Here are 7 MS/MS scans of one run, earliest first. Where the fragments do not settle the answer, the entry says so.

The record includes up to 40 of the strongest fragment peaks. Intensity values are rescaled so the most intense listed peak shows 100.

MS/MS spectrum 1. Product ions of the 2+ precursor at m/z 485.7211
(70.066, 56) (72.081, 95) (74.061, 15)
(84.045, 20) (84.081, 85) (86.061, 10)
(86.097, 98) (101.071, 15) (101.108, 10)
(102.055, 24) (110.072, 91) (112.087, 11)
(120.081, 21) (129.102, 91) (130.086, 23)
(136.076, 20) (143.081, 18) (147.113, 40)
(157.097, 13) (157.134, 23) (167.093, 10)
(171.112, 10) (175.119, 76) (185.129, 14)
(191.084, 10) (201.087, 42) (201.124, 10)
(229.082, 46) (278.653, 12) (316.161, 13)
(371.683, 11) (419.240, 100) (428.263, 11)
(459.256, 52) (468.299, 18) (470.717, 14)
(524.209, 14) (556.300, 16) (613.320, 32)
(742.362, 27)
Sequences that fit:
1. [Delta:H(2)C(2)]-SDEGHPFR [fair]
Assigned peaks:
175.119: y1 +R
419.240: y3 +PF
556.300: y4 +H
278.653: y4++
613.320: y5 +G
742.362: y6 +E
371.683: y6++
229.082: b2 +[Delta:H(2)C(2)]-SD
86.061: a1
201.087: a2
70.066: P immonium
84.045: E-H2O immonium
102.055: E immonium
110.072: H immonium
112.087: R-NH3 immonium
120.081: F immonium

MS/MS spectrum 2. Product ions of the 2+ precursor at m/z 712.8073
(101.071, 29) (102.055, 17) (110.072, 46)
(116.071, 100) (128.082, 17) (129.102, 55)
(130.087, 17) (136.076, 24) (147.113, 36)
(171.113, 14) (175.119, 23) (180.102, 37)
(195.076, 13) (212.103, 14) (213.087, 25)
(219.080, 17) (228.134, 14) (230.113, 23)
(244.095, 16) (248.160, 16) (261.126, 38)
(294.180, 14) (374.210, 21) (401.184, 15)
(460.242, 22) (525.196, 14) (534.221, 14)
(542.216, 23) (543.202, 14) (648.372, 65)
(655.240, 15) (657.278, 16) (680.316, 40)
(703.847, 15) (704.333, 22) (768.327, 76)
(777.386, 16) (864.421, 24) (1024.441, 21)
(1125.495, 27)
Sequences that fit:
1. IM[Oxidation]LKC[Trioxidation]DPSDQNP [fair]
Assigned peaks:
116.071: y1 +P
230.113: y2 +N
657.278: y6
261.126: b2 +IM[Oxidation]
374.210: b3 +L
768.327: b6 +KC[Trioxidation]D
534.221: b9++ +PSD
212.103: y2-H2O
213.087: y2-NH3
542.216: y5-H2O
543.202: y5-NH3
101.071: Q immonium

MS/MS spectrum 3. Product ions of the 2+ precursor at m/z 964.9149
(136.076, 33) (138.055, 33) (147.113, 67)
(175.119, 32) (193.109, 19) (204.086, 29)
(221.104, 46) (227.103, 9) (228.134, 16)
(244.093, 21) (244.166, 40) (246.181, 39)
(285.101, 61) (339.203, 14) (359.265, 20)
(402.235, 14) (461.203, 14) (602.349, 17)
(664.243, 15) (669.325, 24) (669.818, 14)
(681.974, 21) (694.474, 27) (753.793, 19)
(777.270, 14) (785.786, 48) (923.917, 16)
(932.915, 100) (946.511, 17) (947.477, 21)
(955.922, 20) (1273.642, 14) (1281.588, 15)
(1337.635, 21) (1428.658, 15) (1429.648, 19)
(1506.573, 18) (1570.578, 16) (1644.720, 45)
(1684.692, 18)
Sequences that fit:
1. HM[Oxidation]SEFM[Dioxidation]EC[Carbamidomethyl]NLNELVK [good]
Elemental formula: C79H125N21O29S3
From protein: Proteasome subunit alpha type-1 (PSMA1, P25786)
Protein's organism: Homo sapiens
Assigned peaks:
147.113: y1 +K
246.181: y2 +V
359.265: y3 +L
602.349: y5 +NE
1281.588: y10
1428.658: y11 +F
1644.720: y13 +SE
285.101: b2 +HM[Oxidation]
664.243: b10++
1570.578: b12 +NE
785.786: b12++
221.104: b2-CH4SO
777.270: b12-NH3++
932.915: prec-CH4SO++
955.922: prec-H2O++

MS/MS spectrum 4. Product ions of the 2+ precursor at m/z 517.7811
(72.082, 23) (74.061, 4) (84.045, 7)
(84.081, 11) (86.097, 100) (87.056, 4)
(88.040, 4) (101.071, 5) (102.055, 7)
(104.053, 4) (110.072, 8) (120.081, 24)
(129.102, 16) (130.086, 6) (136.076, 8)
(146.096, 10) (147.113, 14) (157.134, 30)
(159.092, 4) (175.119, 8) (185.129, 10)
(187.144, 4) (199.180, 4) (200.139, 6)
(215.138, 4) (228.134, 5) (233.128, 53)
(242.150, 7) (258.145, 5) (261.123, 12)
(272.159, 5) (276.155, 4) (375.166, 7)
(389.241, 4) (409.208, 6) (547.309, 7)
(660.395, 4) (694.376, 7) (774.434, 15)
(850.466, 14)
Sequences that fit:
1. [Delta:H(2)C(2)]-SFNLSALEK [good]
From protein: Acylamino-acid-releasing enzyme (APEH, P13798)
Protein's organism: Homo sapiens
Assigned peaks:
147.113: y1 +K
276.155: y2 +E
389.241: y3 +L
547.309: y5 +SA
660.395: y6 +L
774.434: y7 +N
261.123: b2 +[Delta:H(2)C(2)]-SF
375.166: b3 +N
129.102: y1-H2O
130.086: y1-NH3
258.145: y2-H2O
233.128: a2
157.134: internal-AL-CO
185.129: internal-AL
200.139: internal-NL-CO
228.134: internal-NL
272.159: internal-LSA
84.045: E-H2O immonium
84.081: K-NH3 immonium
86.097: L/I immonium
87.056: N immonium
102.055: E immonium
120.081: F immonium

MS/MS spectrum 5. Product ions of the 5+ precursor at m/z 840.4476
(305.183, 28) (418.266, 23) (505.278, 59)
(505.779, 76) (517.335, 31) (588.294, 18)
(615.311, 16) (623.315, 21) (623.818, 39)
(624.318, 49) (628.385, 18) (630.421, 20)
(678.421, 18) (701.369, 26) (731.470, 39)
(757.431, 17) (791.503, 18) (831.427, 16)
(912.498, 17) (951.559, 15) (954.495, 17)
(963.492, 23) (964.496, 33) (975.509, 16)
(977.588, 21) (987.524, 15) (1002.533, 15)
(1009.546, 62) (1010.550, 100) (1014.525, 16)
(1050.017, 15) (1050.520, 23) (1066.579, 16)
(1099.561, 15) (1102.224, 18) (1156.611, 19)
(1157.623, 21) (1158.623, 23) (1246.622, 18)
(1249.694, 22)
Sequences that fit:
1. SGPSTPHVNFLLDSHPVSPEVIVEHTLNQN[Deamidated]GYTLVITGK [fair]
2. SGPSTPHVNFLLDSHPVSPEVIVEHTLNQNGYTLVITGK picked at isotope +1 [speculative]
From protein: Hepatocyte growth factor receptor (MET, P08581)
Protein's organism: Homo sapiens
Assigned peaks under the best match:
305.183: y3 +TGK
418.266: y4 +I
517.335: y5 +V
630.421: y6 +L
731.470: y7 +T
951.559: y9 +GY
1066.579: y10 +N[Deamidated]
1050.017: b20++
1099.561: b21++ +V
1102.224: b31+++
1050.520: b20++ isotope

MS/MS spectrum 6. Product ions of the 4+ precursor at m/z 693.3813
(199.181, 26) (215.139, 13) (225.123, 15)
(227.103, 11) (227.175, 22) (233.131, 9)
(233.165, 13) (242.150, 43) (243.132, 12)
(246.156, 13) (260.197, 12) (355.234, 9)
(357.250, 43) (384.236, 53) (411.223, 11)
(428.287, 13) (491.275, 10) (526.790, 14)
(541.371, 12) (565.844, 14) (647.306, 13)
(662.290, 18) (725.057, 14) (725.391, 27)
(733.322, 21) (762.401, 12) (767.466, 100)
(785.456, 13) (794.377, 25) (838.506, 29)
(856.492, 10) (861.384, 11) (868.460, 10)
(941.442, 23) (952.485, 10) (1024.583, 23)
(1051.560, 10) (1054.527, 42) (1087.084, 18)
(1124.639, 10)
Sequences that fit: unassigned

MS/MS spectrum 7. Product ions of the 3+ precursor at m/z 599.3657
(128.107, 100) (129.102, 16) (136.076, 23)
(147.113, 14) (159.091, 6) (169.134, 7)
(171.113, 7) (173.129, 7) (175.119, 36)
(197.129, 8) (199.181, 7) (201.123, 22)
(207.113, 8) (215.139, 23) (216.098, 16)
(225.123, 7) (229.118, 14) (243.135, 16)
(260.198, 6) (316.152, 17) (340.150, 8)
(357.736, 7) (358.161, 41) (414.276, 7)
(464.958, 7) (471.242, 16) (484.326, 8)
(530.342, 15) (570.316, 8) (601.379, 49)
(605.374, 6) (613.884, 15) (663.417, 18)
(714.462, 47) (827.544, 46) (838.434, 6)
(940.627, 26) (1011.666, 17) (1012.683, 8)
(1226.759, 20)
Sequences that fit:
1. [Acetyl]-LSDLVNTAILIALNKR [good]
Elemental formula: C80H142N22O24
From protein: Nuclear pore complex protein Nup133 (NUP133, Q8WUM0)
Protein's organism: Homo sapiens
Assigned peaks:
175.119: y1 +R
530.342: y4 +LNK
601.379: y5 +A
714.462: y6 +I
357.736: y6++
827.544: y7 +L
414.276: y7++
940.627: y8 +I
1011.666: y9 +A
1226.759: y11 +NT
613.884: y11++
663.417: y12++ +V
243.135: b2 +[Acetyl]-LS
358.161: b3 +D
471.242: b4 +L
570.316: b5 +V
605.374: y11-NH3++
225.123: b2-H2O
340.150: b3-H2O
838.434: b8-H2O
128.107: a1
215.139: a2
201.123: internal-DL-CO
216.098: internal-NT
229.118: internal-DL
316.152: internal-SDL

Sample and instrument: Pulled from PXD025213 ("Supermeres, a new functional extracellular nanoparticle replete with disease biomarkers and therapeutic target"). Derived from Homo sapiens. Proteolysis was carried out with trypsin. Instrument and fragmentation method: Q Exactive Plus, HCD.